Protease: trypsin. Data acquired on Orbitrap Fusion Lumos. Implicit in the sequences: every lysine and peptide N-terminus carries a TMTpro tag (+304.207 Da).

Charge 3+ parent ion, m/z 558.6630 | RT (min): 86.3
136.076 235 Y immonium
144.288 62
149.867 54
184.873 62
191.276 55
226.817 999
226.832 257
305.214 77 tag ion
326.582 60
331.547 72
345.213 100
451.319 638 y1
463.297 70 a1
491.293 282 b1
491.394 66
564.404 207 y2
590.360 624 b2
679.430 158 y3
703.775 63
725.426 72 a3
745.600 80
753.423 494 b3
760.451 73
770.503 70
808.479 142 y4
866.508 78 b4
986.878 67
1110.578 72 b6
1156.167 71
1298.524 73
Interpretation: WVYLEDLK
ID confidence: firm
Close rivals: none found
Chemical formula: C68[13C]14H126N12[15N]4O20 | Monoisotopic mass: 1672.9685 Da | Mass error: -0.8 ppm | Share of listed intensity explained: 58% | Bonds covered: 7 of 7 | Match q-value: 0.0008 | Residues whose order the peaks leave open: none